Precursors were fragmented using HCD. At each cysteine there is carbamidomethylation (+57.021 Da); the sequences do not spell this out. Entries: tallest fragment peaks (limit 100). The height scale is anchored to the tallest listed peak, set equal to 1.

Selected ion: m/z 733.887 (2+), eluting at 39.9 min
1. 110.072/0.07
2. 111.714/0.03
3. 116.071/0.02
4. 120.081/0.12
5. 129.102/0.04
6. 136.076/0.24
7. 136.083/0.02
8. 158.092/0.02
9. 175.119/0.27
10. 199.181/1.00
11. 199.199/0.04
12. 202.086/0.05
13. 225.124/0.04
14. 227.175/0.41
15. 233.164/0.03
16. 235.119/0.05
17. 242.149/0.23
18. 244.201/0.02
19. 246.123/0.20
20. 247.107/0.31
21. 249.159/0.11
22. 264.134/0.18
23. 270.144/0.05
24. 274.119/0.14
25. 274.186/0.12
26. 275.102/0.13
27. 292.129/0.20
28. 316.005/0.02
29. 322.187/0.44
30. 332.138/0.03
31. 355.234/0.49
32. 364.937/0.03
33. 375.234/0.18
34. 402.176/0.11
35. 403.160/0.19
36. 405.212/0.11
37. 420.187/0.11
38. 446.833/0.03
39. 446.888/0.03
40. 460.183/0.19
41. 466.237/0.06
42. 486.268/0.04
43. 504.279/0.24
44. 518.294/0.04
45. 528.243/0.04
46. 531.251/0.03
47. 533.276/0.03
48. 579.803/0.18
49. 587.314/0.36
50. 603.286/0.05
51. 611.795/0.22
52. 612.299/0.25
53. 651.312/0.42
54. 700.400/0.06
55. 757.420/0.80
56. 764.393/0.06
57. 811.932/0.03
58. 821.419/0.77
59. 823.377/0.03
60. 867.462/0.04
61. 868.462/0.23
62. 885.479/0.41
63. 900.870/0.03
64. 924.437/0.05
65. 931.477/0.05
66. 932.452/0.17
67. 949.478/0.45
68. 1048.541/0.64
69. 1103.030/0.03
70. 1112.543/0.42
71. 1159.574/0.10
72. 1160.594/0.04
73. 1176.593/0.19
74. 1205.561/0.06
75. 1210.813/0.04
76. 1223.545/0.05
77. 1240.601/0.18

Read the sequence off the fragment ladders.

Precursor m/z 733.887, charge 2+, neutral mass 1465.759 Da.

y series, read from the C-terminus, beginning at water plus a proton (19.018):
y1 175.119: +156.101 = R
y2 274.186: +99.067 = V
y3 375.234: +101.048 = T
y4 504.279: +129.045 = E
y5 651.312: +147.033 = M(+15.99)
y6 764.393: +113.081 = L/I
y7 821.419: +57.026 = G
y8 949.478: +128.059 = Q
y9 1112.543: +163.065 = Y
y10 1240.601: +128.058 = Q
Spacing between the final y ion and MH+: 226.17 = tentatively L/I + L/I

Take a proton (1.007) as the start and read the b series from the N-terminus:
b2 227.175: +226.168 = tentatively L/I + L/I
b3 355.234: +128.059 = Q
b4 518.294: +163.060 = Y

These singly charged ions give only part of the sequence: {226.168}QYQGLM(ox)ETVR. L stands for leucine or isoleucine, which have the same mass.

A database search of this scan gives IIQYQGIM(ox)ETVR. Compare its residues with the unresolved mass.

226.168: II, 226.168 by calculation
The peptide's calculated mass is 1465.760 Da.

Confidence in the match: 0.99
Identified fragments:
m/z 136.08: immonium Y
m/z 158.09: y1-NH3
m/z 175.12: y1
m/z 199.18: a2
m/z 227.18: b2
m/z 242.15: int. IQ
m/z 264.13: int. QY-CO
m/z 274.19: y2
m/z 292.13: int. QY
m/z 355.23: b3
m/z 375.23: y3
m/z 405.21: int. IQY
m/z 420.19: int. QYQ
m/z 466.24: y8-H2O++
m/z 486.27: y4-H2O
m/z 504.28: y4
m/z 518.29: b4
m/z 533.28: int. IQYQ
m/z 587.31: y5-CH4SO
m/z 611.80: y10-H2O++
m/z 612.30: y10-H2O++ 13C
m/z 651.31: y5
m/z 700.40: y6-CH4SO
m/z 757.42: y7-CH4SO
m/z 764.39: y6
m/z 821.42: y7
m/z 885.48: y8-CH4SO
m/z 931.48: y8-H2O
m/z 932.45: y8-NH3
m/z 949.48: y8
m/z 1048.54: y9-CH4SO
m/z 1112.54: y9
m/z 1240.60: y10